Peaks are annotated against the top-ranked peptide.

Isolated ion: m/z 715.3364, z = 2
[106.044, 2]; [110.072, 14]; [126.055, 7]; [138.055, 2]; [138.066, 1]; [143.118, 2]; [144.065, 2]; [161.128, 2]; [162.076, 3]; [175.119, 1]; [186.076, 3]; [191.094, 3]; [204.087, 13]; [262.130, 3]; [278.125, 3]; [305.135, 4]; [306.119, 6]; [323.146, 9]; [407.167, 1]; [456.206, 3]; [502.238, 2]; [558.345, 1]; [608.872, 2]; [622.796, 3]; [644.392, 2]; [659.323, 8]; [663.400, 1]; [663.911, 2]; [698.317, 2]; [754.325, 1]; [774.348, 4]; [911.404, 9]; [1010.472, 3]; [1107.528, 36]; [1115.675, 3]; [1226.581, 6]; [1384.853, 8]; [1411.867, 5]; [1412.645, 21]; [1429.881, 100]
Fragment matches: 110.072 immonium H | 175.119 y1 | 305.135 b3-H2O | 306.119 b3-NH3 | 323.146 b3 | 456.206 y7(2+) | 502.238 b5-NH3 | 622.796 y10(2+) | 659.323 y5 | 754.325 b7-NH3 | 774.348 y6 | 911.404 y7 | 1010.472 y8 | 1107.528 y9 | 1226.581 y10-H2O
Best candidate: QGHPVHDNQNQR
Conf.: 99%
Close rivals: none
Modified residues: none; Formula: C57H88N24O20; Calculated monoisotopic mass: 1428.6607 Da; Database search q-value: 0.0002; Organism: Streptomyces rimosus; Observed mass: 1428.658 Da; Order not shown by the fragments: Q1-G2, N8-Q11

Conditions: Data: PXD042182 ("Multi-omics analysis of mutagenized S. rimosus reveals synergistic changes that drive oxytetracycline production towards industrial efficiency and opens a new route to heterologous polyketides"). Taxonomy: Streptomyces rimosus subsp. rimosus. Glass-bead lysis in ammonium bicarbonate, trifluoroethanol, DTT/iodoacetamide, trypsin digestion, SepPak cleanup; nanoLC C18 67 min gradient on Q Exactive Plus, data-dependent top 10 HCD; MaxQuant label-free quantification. The sample: material: cells. Digestion was done with trypsin. Multiply charged fragments may be listed at their singly charged m/z, since the data were charge-deconvoluted.